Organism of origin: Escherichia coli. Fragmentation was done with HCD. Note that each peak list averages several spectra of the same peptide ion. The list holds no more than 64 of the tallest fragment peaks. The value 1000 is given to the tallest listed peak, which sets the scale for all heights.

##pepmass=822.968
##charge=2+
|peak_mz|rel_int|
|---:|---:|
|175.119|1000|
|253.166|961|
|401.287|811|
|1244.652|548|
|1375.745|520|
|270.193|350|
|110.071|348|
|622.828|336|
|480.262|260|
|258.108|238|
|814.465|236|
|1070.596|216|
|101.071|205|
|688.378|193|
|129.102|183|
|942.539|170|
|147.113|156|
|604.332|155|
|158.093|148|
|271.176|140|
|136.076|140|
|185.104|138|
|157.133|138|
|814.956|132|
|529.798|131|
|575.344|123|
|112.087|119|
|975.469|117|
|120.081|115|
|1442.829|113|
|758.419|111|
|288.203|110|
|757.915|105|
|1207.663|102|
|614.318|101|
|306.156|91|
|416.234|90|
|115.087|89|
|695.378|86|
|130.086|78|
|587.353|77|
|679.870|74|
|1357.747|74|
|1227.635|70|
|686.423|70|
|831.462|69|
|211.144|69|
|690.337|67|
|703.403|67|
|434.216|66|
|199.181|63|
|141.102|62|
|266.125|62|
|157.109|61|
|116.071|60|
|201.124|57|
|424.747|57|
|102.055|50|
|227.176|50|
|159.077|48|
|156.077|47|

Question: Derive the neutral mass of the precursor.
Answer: Computed: 1643.921 Da. Method: (m/z − 1.00728) × 2.

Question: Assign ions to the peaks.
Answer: immonium Q at 101.07, immonium H at 110.07, immonium R-NH3 at 112.09, y1-H2O at 157.11, y1-NH3 at 158.09, y1 at 175.12, internal IL-CO at 199.18, internal IL at 227.18, b2-NH3 at 253.17, internal HQ at 266.13, b2 at 270.19, y2-NH3 at 271.18, y2 at 288.20, internal PAH at 306.16, y3 at 401.29, b7++ at 416.23, internal PAHQ at 434.22, b8++ at 480.26, b9++ at 529.80, b5 at 575.34, y5 at 587.35, y10++ at 604.33, b11-NH3++ at 614.32, b11++ at 622.83, y12-NH3++ at 679.87, y6 at 686.42, y12++ at 688.38, internal PAHQQQ at 690.34, b6 at 703.40, y13-NH3++ at 757.92, y13-NH3++ isotope at 758.42, b7 at 831.46, y8 at 942.54, y9 at 1070.60, y10 at 1207.66, b11-NH3 at 1227.64, b11 at 1244.65, b12 at 1357.75, y12 at 1375.75

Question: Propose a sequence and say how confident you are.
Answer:
  LRPAHQQQVADILR (prob. 0.99)

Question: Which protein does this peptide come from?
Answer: Fumarate hydratase class I, aerobic (fumA, P0AC33), residues 62 to 75.

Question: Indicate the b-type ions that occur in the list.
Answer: b2, b5, b6, b7, b8, b9, b11 and b12.

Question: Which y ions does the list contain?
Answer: y1, y2, y3, y5, y6, y8, y9, y10 and y12.

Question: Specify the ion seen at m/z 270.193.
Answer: Ion b2 is the peak at m/z 270.193: the first 2 residues (LR), charge 1+.